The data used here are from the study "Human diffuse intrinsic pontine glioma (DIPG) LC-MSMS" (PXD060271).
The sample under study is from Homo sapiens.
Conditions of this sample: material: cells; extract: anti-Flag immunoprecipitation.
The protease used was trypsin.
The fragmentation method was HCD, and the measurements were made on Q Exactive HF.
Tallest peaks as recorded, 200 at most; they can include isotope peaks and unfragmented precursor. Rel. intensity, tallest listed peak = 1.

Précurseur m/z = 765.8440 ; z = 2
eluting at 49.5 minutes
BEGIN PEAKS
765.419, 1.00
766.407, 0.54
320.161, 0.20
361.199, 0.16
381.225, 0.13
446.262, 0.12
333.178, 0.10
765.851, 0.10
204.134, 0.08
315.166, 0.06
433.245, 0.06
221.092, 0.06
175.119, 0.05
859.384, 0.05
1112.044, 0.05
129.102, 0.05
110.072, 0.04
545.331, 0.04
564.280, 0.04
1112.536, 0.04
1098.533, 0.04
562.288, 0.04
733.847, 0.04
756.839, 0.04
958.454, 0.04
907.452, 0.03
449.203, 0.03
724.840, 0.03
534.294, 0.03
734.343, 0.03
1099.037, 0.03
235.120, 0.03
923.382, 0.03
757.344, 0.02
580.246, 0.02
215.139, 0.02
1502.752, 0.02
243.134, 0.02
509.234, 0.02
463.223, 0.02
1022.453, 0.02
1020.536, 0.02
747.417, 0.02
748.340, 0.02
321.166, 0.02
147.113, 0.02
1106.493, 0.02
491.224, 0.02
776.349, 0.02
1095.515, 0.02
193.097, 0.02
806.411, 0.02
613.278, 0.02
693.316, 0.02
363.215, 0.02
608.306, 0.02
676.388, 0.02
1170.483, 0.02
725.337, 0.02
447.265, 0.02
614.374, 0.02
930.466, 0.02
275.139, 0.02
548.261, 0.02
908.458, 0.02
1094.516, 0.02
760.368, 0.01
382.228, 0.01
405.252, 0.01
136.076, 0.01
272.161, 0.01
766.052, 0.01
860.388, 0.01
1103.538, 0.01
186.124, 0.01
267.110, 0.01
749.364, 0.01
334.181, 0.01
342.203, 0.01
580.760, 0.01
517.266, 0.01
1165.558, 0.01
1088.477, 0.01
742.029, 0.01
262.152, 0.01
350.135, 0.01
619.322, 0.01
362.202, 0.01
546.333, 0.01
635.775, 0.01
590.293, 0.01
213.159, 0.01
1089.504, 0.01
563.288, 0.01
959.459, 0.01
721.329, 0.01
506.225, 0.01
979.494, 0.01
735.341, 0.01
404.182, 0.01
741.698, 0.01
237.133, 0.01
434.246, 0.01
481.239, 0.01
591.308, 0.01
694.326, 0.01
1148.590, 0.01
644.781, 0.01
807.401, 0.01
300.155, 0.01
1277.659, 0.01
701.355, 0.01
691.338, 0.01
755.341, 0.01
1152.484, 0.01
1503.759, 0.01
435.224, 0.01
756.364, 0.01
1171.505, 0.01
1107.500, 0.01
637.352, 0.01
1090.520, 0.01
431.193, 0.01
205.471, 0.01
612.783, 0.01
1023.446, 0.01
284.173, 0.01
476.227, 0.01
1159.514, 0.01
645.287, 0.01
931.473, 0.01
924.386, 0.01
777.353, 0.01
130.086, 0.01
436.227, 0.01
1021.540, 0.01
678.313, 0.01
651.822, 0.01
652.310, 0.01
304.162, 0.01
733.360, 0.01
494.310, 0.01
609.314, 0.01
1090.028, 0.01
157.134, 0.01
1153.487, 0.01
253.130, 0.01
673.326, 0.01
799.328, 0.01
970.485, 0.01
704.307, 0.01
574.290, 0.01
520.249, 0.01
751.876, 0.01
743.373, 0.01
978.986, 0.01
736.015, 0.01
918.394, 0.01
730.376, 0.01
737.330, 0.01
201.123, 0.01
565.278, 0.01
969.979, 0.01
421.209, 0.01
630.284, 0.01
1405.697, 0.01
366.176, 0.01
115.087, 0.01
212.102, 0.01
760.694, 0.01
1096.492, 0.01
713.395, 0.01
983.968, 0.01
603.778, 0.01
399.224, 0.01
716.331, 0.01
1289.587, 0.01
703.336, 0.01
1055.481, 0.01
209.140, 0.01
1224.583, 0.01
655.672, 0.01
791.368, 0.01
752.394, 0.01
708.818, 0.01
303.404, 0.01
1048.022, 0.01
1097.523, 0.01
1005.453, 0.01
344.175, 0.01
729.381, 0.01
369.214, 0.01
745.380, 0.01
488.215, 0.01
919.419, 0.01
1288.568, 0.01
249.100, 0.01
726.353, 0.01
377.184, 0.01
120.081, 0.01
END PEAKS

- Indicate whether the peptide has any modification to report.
  Yes, it bears oxidation on M6.

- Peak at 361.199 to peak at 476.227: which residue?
  The peaks are 115.028 apart, matching aspartate (D) with residue mass 115.027.

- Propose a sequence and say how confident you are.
  EIEHVM[+15.9949]YHDWR (very high)

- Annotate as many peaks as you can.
  immonium H 110.07, immonium Y 136.08, y1 175.12, a2 215.14, b2 243.13, y2-NH3 344.18, y2 361.20, y2+i 362.20, internal-EHV 366.18, y3 476.23, a4 481.24, b4-H2O 491.22, b4 509.23, b5-H2O 590.29, b5 608.31, b5+i 609.31, y9-CH4SO^2 612.78, y4 613.28, y9-H2O^2 635.78, y9^2 644.78, y9^2+i 645.29, b6-CH4SO 691.34, prec-CH4SO^2 733.85, prec-CH4SO^2+i 734.34, b6-H2O 737.33, b6 755.34, prec-H2O^2 756.84, prec-H2O^2+i 757.34, y5 776.35, y5+i 777.35, y6-CH4SO 859.38, y6-CH4SO+i 860.39, b7 918.39, y6 923.38, y6+i 924.39, y7-CH4SO 958.45, y7-CH4SO+i 959.46, y7 1022.45, y8-CH4SO 1095.52, b9-CH4SO 1106.49, b9-CH4SO+i 1107.50, b9-H2O 1152.48, b9-H2O+i 1153.49, y8 1159.51, b9 1170.48

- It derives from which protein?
  Small ribosomal subunit protein mS34 (MRPS34, P82930), residues 130 to 140.

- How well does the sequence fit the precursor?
  m/z (calc) = 765.8434; error = +0.8 ppm.